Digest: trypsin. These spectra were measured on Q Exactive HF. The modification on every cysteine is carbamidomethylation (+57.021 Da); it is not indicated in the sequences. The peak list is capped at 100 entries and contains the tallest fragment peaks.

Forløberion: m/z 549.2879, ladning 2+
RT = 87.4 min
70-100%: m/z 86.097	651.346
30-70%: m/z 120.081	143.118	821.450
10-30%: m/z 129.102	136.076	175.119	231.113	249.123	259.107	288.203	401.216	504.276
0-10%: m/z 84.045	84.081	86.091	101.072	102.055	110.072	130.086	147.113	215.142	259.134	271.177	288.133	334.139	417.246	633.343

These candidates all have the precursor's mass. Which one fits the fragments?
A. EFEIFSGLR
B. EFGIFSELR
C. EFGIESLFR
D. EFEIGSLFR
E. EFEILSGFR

B (EFGIFSELR). A count of matched b and y ions gives 3 for A, 7 for B, 4 for C, 2 for D and 2 for E.

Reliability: 0.90
Peak assignments: imm E-H2O (84.05) | imm L/I (86.10) | a1+ (102.06) | imm F (120.08) | y1+ (175.12) | a2+ (249.12) | b2-H2O+ (259.11) | y2-NH3+ (271.18) | y2+ (288.20) | b3+ (334.14) | y3+ (417.25) | y4+ (504.28) | y5-H2O+ (633.34) | y5+ (651.35) | y7+ (821.45)